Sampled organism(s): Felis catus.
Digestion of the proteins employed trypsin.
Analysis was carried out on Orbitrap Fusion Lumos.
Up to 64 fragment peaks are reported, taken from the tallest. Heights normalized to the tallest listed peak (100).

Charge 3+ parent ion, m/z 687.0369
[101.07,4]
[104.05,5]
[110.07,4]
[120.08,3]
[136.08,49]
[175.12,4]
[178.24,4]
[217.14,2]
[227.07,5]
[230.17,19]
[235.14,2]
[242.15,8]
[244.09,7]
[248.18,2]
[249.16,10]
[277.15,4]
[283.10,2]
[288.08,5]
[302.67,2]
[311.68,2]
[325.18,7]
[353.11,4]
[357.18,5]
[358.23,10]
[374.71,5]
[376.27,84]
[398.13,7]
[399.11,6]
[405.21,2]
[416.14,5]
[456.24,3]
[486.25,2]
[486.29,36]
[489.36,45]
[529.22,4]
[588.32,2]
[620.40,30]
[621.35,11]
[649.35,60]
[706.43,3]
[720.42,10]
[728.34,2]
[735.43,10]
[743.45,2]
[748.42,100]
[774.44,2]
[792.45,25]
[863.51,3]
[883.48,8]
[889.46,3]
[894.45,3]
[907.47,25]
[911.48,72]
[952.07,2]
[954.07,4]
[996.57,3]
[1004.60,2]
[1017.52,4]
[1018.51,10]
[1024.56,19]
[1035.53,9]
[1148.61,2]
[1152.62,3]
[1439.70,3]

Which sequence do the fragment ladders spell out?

The 3+ precursor at m/z 687.0369 corresponds to a neutral mass of 2058.089 Da.

With water plus a proton (19.018) as the starting point, the y ladder from the C-terminus reads:
y1 376.27: +357.25 = K(+229.16)
y2 489.36: +113.09 = L/I
y3 620.40: +131.04 = M
y4 735.43: +115.03 = D
y5 792.45: +57.02 = G
y6 907.47: +115.02 = D
y7 1035.53: +128.06 = Q
y8 1148.61: +113.08 = L/I
Last y -> MH+ (whole peptide): 910.49 = a gap that this step does not resolve

The b-ion series, read from the N-terminus, with a start of 1.007 (one proton):
b1 358.23: +357.22 = Q with the terminal +229.16
b2 486.29: +128.06 = Q
b3 649.35: +163.06 = Y
b4 748.42: +99.07 = V
b5 911.48: +163.06 = Y
b6 1024.56: +113.08 = L/I
b7 1152.62: +128.06 = Q
b(n) 1439.70: +287.08 = a gap that this step does not resolve
Whole peptide (MH+, less water) minus the last b ion: 601.39 = a gap that this step does not resolve

matched_peptide = (tmt)-QQYVYLQDGDMIK(tmt); calculated_mass = 2058.086 Da. The masses do not tell L from I, so that choice is not read from the ladders.

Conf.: 0.99
Peak annotations: 748.42: b_4 | 376.27: y_1 | 911.48: b_5 | 649.35: b_3 | 136.08: Imm-Y | 489.36: y_2 | 486.29: b_2 | 620.40: y_3 | 792.45: y_5 | 907.47: y_6 | 230.17: intact tag | 1024.56: b_6 | 621.35: a_3 | 358.23: b_1 | 720.42: a_4 | 249.16: YL-CO internal | 1018.51: y_7-NH3 | 735.43: y_4 | 1035.53: y_7 | 883.48: a_5 | 242.15: LQ internal | 244.09: QD internal | 416.14: QDGD internal | 357.18: LQD internal | 104.05: Imm-M | 288.08: DGD internal | 101.07: Imm-Q | 1017.52: y_7-H2O | 277.15: YL internal | 996.57: a_6 | 1439.70: b_10 | 894.45: b_5-NH3 | 1152.62: b_7 | 889.46: y_6-H2O | 405.21: YLQ internal | 1148.61: y_8 | 774.44: y_5-H2O